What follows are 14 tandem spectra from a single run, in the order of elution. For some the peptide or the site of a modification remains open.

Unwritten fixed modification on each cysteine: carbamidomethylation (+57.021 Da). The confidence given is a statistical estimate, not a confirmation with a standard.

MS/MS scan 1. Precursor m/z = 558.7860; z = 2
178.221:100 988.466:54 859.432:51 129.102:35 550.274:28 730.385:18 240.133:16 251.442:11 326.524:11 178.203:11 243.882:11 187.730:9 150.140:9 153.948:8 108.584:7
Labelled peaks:
y5	730.385
y6 +E	859.432
y7 +E	988.466
b2-H2O	240.133
prec-NH3²⁺	550.274
Call: KEESEK[+114.0429]PR
Confidence in the match: probable
Alternatives: none

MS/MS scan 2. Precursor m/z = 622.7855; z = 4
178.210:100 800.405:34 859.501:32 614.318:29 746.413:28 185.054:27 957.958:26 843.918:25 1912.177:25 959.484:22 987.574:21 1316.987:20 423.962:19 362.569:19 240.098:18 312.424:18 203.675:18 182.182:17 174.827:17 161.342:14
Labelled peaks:
y12²⁺	800.405
y13²⁺ +S	843.918
y15²⁺ +NN	957.958
Call: DDNSAANNSANEK[+114.0429]ERHDAIFR
Confidence in the match: possible
Alternatives: none

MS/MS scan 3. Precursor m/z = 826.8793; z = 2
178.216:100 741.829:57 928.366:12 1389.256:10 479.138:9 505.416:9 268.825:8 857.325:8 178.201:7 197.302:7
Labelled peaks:
y7	857.325
y8 +A	928.366
y12²⁺	741.829
Call: AVPTNK[+114.0429]ACFDCGAK
Confidence in the match: possible
Alternatives: none

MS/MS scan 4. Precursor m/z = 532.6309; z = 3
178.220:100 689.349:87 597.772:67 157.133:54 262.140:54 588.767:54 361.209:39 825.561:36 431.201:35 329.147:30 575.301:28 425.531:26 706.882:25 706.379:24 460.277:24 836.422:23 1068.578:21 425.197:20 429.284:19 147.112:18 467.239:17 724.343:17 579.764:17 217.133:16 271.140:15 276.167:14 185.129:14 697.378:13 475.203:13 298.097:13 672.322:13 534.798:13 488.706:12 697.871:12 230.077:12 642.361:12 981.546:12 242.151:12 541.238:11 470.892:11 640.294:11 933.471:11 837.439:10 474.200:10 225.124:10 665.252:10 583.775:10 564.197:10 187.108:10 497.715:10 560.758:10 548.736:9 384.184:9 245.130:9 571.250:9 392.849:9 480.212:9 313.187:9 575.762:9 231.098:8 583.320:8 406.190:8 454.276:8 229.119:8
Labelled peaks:
y1 +K	147.112
y4 +LHG	454.276
y5 +E	583.320
y8 +GK[+114.0429]V	981.546
y9 +S	1068.578
y12²⁺ +ETL	706.379
b2 +AI	185.129
y2-NH3	187.108
y12-H2O²⁺	697.378
y12-NH3²⁺	697.871
a2	157.133
y12²⁺ M+1	706.882
Call: AIETLSGK[+114.0429]VELHGK
Confidence in the match: probable
Alternatives: none

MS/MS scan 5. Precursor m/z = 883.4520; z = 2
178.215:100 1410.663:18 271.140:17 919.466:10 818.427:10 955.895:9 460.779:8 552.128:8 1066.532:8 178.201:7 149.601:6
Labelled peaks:
y7	818.427
y8 +T	919.466
y9 +F	1066.532
y12 +ENT	1410.663
Call: LK[+114.0429]ENTFTIENESVK
Confidence in the match: probable
Alternatives: none

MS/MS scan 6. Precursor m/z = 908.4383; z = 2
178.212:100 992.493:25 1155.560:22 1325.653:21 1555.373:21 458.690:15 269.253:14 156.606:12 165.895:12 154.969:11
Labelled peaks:
y7	992.493
y8 +Y	1155.560
y10 +GI	1325.653
Call: NTFQGIYSDQK[+114.0429]ICK
Confidence in the match: possible
Alternatives: NTFQGIYSDQKICK[+114.0429] [unlikely]

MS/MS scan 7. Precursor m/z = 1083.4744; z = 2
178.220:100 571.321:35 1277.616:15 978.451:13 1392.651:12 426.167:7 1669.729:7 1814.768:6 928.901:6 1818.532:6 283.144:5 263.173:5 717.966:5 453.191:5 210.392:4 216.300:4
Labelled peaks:
y5	571.321
y8 +EYD	978.451
y10 +GK[+114.0429]	1277.616
y11 +D	1392.651
y13 +NY	1669.729
b3 +FYD	426.167
a2	283.144
Call: FYDANYDGK[+114.0429]EYDPVEAR
Confidence in the match: probable
Alternatives: none

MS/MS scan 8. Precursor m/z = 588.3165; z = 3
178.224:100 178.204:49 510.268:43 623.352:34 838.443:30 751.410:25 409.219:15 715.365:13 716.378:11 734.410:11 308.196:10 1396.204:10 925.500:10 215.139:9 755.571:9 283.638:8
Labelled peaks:
y3 +FSR	409.219
y11²⁺	734.410
y13²⁺ +AH	838.443
b12²⁺	751.410
Call: SAHRFITEK[+114.0429]AVFSR
Confidence in the match: probable
Alternatives: none

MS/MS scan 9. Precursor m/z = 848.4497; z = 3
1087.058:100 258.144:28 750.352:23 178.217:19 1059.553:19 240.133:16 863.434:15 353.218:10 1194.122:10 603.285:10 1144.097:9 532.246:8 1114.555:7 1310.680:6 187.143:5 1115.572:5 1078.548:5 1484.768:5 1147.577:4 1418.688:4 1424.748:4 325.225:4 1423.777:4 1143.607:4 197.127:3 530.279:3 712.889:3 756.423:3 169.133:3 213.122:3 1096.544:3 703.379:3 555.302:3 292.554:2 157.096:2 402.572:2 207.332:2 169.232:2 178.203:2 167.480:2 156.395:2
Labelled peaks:
y5	532.246
y6 +A	603.285
y7 +F	750.352
y8 +I	863.434
y10 +PV	1059.553
y10²⁺	530.279
y19²⁺	1087.058
y20²⁺ +I	1143.607
y21²⁺ +T	1194.122
b2 +GV	157.096
b3 +T	258.144
b13	1484.768
y19-NH3²⁺	1078.548
b3-H2O	240.133
b4-H2O	353.218
b9-NH3²⁺	555.302
internal PV-CO	169.133
internal PV	197.127
Call: GVTIPYRPK[+114.0429]PSSSPVIFAGGQDR
Confidence in the match: probable
Alternatives: none

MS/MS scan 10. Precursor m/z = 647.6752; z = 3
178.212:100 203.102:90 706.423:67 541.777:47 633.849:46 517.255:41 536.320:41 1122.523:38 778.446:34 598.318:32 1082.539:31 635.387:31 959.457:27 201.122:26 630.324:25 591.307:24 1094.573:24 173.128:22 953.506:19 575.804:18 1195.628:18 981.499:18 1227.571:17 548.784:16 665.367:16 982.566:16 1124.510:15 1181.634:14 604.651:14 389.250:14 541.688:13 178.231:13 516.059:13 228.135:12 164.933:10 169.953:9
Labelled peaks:
y2 +K[+114.0429]K	389.250
y3 +F	536.320
y4 +V	635.387
y5 +A	706.423
y7 +YL	982.566
b5	630.324
b8 +EAE	959.457
b9 +Y	1122.523
y8-NH3	1094.573
Call: MKQELEAEYLAVFK[+114.0429]K
Confidence in the match: probable
Alternatives: MKQELEAEYLAVFKK[+114.0429] [unlikely]

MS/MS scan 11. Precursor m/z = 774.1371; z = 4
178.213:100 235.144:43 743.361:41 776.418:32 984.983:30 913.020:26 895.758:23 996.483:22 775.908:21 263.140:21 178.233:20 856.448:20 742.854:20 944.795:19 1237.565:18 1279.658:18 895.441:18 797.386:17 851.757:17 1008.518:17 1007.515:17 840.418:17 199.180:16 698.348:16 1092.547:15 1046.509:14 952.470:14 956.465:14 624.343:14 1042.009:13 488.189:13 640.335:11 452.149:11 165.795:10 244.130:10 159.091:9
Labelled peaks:
y9	996.483
y12 +GLI	1279.658
y12²⁺	640.335
y15²⁺ +GTI	775.908
y18²⁺ +NSC	956.465
y19²⁺ +G	984.983
y23³⁺	851.757
y24³⁺ +M	895.441
b2 +VY	263.140
b25³⁺	944.795
y2-H2O	244.130
y10-NH3	1092.547
a2	235.144
Call: VYFMK[+114.0429]QTIGNSCGTIGLIHAVANNQDK
Confidence in the match: probable
Alternatives: none

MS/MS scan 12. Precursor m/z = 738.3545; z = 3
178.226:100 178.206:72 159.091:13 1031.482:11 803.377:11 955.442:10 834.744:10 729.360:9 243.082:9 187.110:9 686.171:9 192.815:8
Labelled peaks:
y6	803.377
y8 +DL	1031.482
b4	729.360
b6 +PE	955.442
Imm-W	159.091
Call: WWK[+114.0429]NPEQVDLYQFM[+15.9949]AK
Confidence in the match: probable
Alternatives: none

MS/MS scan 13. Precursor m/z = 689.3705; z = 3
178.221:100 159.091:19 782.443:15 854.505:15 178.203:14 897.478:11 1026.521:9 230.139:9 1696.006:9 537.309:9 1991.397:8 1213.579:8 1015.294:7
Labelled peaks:
y6	782.443
y7 +D	897.478
y8 +E	1026.521
b7	854.505
Imm-W	159.091
Call: K[+114.0429]LGTLNLWEDPYYLVK
Confidence in the match: probable
Alternatives: none

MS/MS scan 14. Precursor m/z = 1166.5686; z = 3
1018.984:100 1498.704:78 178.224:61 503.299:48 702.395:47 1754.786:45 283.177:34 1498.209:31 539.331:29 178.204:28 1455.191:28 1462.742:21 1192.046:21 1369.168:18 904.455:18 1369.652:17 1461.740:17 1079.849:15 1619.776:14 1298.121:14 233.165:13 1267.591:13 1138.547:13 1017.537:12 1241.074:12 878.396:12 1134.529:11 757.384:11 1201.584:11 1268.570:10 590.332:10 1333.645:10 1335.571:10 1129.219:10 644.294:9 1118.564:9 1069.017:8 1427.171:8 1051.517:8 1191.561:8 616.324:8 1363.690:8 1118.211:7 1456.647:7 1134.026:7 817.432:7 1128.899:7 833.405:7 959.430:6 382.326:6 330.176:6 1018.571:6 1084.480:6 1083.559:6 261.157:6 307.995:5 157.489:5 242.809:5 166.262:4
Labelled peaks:
y5	539.331
y6 +Y	702.395
y7 +D	817.432
y9 +FS	1051.517
y10 +S	1138.547
y11 +E	1267.591
y15	1754.786
y18²⁺ +PGK	1018.984
y20²⁺ +MV	1134.026
y21²⁺ +D	1191.561
y22²⁺ +V	1241.074
y28²⁺	1498.209
y29³⁺ +K[+114.0429]	1079.849
b2 +FL	261.157
b3 +K[+114.0429]	503.299
b4 +S	590.332
b7 +GDA	833.405
b8 +A	904.455
b9 +I	1017.537
b11²⁺ +VD	616.324
b13 +MV	1461.740
a2	233.165
internal PGK	283.177
internal K[+114.0429]S	330.176
y20²⁺ M+1	1134.529
b13 M+1	1462.742
y28²⁺ M+1	1498.704
Call: FLK[+114.0429]SGDAAIVDMVPGKPMCVESFSDYPPLGR
Confidence in the match: confident
Alternatives: none

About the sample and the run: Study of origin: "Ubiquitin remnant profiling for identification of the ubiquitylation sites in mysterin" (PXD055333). The sample derives from Homo sapiens. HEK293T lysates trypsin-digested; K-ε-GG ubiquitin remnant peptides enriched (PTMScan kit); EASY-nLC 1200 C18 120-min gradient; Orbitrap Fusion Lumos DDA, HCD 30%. Sample details: strain: HEK293T; material: cells; genotype: mysterin wild type overexpression; extract: K-ε-GG ubiquitin remnant peptide enrichment. Digestion of the proteins employed trypsin. Measured on Orbitrap Fusion Lumos (HCD).